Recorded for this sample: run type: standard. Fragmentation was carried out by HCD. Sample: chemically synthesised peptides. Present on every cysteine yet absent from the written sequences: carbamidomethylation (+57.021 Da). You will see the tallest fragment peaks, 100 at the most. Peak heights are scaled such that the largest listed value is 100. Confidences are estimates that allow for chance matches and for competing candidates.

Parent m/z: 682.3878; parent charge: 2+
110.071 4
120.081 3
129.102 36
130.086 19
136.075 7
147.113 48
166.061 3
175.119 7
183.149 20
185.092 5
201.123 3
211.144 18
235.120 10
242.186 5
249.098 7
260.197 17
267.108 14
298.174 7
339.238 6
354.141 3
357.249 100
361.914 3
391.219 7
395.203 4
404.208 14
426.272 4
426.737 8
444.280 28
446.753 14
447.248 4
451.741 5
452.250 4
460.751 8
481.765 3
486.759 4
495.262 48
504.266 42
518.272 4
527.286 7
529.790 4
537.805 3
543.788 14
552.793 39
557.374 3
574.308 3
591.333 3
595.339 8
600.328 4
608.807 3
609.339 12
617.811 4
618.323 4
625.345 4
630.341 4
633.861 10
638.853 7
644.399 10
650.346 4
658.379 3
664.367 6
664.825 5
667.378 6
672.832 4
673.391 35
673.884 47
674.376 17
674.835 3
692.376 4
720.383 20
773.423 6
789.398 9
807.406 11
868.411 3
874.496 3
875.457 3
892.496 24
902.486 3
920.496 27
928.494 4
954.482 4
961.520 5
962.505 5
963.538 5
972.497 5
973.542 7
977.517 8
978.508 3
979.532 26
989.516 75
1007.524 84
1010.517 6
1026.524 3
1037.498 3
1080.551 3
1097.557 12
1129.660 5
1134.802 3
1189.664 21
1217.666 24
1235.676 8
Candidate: PHRSLESLSPLK
Chance of being right: 99%
Formula: C60H102N18O18
Monoisotopic mass: 1362.7619 Da
Precursor error: -0.7 ppm
Matched intensity: 78%
Cleavages seen: 10 of 11
Interpreted peaks:
110.071 imm H
129.102 y1-H2O
130.086 y1-NH3
147.113 y1
183.149 int PL-CO
185.092 int SP
201.123 int SL
211.144 int PL
235.120 b2
242.186 y2-H2O
260.197 y2
298.174 int LSP
339.238 y3-H2O
357.249 y3
391.219 b3
395.203 b7-H2O++
404.208 b7++
426.272 y4-H2O
444.280 y4
451.741 b8-H2O++
460.751 b8++
495.262 b9-H2O++
504.266 b9++
543.788 b10-H2O++
552.793 b10++
557.374 y5
574.308 b5-NH3
591.333 b5
600.328 b11-H2O++
609.339 b11++
625.345 y11-NH3++
633.861 y11++
644.399 y6
673.391 precursor-H2O++
673.884 precursor-NH3++
720.383 b6
789.398 b7-H2O
807.406 b7
892.496 a8
902.486 b8-H2O
920.496 b8
973.542 y9
979.532 a9
989.516 b9-H2O
1007.524 b9
1129.660 y10
1189.664 a11
1217.666 b11